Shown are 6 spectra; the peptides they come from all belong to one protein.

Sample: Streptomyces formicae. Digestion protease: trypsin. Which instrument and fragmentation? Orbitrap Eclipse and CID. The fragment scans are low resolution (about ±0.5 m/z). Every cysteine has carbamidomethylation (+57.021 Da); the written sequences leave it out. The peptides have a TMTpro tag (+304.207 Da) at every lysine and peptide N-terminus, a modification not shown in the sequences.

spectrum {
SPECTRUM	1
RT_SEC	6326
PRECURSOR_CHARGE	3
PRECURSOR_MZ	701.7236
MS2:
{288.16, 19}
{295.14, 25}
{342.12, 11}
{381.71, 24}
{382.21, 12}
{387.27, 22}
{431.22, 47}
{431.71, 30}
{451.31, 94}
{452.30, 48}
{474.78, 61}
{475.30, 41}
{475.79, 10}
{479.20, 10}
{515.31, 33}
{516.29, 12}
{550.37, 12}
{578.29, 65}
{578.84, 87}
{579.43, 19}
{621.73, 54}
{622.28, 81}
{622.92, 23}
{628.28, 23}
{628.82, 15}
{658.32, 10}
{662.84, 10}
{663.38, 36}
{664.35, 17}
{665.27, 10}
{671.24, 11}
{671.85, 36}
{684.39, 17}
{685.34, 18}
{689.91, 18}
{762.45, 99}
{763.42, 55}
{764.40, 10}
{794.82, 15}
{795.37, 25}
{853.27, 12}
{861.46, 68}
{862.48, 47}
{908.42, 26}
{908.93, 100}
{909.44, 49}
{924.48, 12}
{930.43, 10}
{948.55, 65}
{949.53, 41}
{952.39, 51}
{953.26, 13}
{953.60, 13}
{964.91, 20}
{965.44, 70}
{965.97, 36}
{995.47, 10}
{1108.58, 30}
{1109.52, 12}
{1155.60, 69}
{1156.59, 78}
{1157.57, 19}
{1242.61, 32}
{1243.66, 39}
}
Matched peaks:
y2 288.16
y3 387.27
y4 515.31
y9 1155.60
y10 1242.61
y10^2 622.28
y11^2 671.85
b4 663.38
b5 762.45
b6 861.46
b7 948.55
b12^2 795.37
b14^2 908.93
b15^2 965.44
y5-NH3 684.39
y9^2 or a3 578.29
y4+i 516.29
b4+i 664.35
b5+i 763.42
b6+i 862.48
b7+i 949.53
Potential peptides:
- FPGGVVSPEDLWQVLR (confidence 99%)

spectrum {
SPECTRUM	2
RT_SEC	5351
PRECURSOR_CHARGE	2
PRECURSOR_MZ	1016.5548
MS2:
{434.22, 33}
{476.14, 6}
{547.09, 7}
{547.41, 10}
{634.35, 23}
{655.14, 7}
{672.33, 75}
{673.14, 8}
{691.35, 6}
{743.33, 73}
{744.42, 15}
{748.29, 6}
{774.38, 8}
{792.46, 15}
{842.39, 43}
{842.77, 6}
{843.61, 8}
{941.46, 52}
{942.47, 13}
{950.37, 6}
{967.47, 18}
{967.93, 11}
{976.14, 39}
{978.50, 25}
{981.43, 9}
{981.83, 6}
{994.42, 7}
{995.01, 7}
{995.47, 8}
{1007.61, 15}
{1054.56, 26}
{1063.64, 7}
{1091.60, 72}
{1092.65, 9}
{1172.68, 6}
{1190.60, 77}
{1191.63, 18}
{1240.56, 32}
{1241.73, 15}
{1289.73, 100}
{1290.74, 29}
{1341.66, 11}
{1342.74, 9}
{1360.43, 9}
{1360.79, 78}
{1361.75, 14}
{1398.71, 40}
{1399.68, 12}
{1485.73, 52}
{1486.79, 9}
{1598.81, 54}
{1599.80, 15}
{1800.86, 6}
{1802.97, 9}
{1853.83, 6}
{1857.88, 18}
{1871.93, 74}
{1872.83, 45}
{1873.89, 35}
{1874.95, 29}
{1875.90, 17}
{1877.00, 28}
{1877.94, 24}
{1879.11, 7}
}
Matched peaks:
y4 476.14
y6 672.33
y7 743.33
y8 842.39
y9 941.46
y10 1054.56
y11 1240.56
y12 1341.66
y13 1398.71
y14 1485.73
y15 1598.81
b1 434.22
b2 547.41
b3 634.35
b4 691.35
b5 792.46
b6 978.50
b7 1091.60
b8 1190.60
b9 1289.73
b10 1360.79
b15 1857.88
y6-NH3 655.14
b5-H2O 774.38
b8-H2O 1172.68
a6 950.37
a7 1063.64
p-H2O^2 1007.61
y6+i 673.14
y7+i 744.42
y9+i 942.47
b7+i 1092.65
b8+i 1191.63
y11+i 1241.73
b9+i 1290.74
b10+i 1361.75
y13+i 1399.68
y14+i 1486.79
y15+i 1599.80
Potential peptides:
- ELSGTWLVVAPVGEDR (confidence 99%)

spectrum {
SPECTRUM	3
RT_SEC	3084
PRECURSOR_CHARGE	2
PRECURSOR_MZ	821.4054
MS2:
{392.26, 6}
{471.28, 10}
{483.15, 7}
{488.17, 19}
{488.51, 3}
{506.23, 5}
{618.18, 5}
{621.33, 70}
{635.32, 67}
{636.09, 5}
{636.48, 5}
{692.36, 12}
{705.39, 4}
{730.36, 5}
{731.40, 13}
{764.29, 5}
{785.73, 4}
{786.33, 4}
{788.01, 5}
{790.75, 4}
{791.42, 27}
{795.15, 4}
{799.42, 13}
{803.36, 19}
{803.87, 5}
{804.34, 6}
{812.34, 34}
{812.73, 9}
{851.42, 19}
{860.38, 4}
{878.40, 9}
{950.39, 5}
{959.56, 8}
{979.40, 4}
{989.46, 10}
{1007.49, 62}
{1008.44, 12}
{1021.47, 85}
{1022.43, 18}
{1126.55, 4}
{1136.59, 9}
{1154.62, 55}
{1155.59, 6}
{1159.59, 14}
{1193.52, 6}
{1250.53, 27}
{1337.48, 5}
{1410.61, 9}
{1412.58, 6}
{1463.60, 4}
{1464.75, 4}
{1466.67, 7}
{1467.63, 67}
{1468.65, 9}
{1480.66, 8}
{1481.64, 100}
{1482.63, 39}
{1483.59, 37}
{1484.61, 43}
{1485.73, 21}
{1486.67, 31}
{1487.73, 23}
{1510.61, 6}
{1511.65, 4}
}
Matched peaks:
y4 488.17
y5 635.32
y6 764.29
y7 851.42
y8 950.39
y9 1021.47
y11 1193.52
y12 1250.53
b1 392.26
b3 506.23
b4 621.33
b5 692.36
b6 791.42
b7 878.40
b8 1007.49
b9 1154.62
b12 1467.63
y4-NH3 471.28
b7-H2O 860.38
b8-H2O 989.46
a8 979.40
a9 1126.55
y10 or b9-H2O 1136.59
p-H2O^2 812.34
b8+i 1008.44
y9+i 1022.43
b9+i 1155.59
b12+i 1468.65
Potential peptides:
- SGGDAVSEFPTDR (confidence 99%)

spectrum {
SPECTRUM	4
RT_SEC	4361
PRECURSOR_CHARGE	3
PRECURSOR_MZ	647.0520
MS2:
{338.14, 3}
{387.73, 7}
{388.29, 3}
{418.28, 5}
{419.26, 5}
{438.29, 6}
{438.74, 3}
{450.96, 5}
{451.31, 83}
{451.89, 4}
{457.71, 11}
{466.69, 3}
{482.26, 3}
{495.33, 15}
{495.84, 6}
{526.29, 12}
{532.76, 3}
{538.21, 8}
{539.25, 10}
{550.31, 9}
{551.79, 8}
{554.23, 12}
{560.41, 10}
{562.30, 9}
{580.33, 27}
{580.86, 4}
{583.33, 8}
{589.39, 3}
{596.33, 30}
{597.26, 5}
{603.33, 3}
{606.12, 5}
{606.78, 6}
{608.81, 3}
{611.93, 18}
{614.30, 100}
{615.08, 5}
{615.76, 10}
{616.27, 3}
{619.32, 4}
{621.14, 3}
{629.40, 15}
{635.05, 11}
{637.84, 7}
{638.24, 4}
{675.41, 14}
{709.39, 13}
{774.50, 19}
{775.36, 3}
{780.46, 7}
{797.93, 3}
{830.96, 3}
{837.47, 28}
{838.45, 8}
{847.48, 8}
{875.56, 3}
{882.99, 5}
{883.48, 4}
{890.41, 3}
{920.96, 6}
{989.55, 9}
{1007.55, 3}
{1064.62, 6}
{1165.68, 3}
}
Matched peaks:
y4 482.26
y5 539.25
y6 596.33
y7 709.39
y8 780.46
y9 837.47
y9^2 419.26
y11 1007.55
y12 1064.62
y12^2 532.76
y13 1165.68
y13^2 583.33
b3 562.30
b4 675.41
b5 774.50
b6 875.56
b8 989.55
b9^2 551.79
b10^2 580.33
b11^2 615.76
b15^2 797.93
b16^2 847.48
b17^2 882.99
b8^2 or y11-H2O^2 495.33
y6+i 597.26
b5+i 775.36
y9+i 838.45
Potential peptides:
- GTVLVTGGLGALGGHVAR (confidence 99%)

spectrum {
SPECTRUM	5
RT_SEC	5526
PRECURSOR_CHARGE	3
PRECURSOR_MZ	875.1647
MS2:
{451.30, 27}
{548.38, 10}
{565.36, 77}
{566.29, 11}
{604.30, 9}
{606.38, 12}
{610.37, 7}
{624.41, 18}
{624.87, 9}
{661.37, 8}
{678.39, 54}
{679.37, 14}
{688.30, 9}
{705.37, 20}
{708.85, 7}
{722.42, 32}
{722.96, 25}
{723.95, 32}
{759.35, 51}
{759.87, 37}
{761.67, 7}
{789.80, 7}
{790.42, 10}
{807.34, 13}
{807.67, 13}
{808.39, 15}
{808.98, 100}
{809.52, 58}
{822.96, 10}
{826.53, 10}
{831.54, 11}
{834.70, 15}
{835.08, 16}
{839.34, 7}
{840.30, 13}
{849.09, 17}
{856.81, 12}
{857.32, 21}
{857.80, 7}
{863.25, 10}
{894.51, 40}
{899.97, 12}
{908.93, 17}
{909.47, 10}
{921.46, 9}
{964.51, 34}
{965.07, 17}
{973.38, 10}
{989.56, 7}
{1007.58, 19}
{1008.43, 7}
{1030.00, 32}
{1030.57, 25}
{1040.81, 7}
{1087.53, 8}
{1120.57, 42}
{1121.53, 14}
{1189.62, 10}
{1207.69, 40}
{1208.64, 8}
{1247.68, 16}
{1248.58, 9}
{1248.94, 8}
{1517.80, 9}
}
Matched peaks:
y1 451.30
y2 565.36
y3 678.39
y4 807.34
y5 894.51
y6 1007.58
y9^2 624.87
y11^2 708.85
b3 606.38
b4 705.37
b6 921.46
b8 1120.57
b9 1207.69
b11^2 688.30
b12^2 723.95
b13 1517.80
b13^2 759.35
b14^2 808.98
b16^2 908.93
b17^2 973.38
b18^2 1030.00
b19^2 1087.53
y2-NH3 548.38
y3-NH3 661.37
y4-NH3 790.42
y6-H2O 989.56
b9-H2O 1189.62
b16-H2O^2 899.97
b17-H2O^2 964.51
y2+i 566.29
y3+i 679.37
y6+i 1008.43
b8+i 1121.53
b9+i 1208.64
Potential peptides:
- TTVVTDQASPAAAVLSELNK (confidence 99%)

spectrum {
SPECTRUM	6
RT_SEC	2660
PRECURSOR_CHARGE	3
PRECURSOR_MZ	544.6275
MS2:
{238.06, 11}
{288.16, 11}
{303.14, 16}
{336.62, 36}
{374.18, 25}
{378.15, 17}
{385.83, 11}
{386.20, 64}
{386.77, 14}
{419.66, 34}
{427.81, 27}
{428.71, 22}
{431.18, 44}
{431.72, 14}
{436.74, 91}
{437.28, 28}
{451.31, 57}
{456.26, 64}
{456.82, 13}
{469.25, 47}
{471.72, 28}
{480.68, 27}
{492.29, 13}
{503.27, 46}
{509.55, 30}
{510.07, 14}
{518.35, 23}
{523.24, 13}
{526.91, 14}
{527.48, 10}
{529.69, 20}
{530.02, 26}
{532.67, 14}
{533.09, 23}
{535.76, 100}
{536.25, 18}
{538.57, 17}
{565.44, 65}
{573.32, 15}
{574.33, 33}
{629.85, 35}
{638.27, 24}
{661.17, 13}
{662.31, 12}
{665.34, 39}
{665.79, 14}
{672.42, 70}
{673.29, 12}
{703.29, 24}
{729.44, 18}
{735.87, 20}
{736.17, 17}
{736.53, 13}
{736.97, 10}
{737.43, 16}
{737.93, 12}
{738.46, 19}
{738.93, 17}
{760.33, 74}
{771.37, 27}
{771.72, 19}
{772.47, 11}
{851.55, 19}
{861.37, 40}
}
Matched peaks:
y2 303.14
y3 374.18
y4 503.27
y5 574.33
y6 703.29
y7 760.33
y8 861.37
y8^2 431.18
y9^2 480.68
b4 573.32
b5 672.42
b6 771.37
b7^2 436.74
b10^2 565.44
b11^2 629.85
b12^2 665.34
b13^2 729.44
b8-H2O^2 456.26
b5+i 673.29
Potential peptides:
- GGPGVVTGEAEAQR (confidence 99%)

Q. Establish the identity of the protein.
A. Malonyl CoA-acyl carrier protein transacylase (KY5_7335, A0A291QLL4).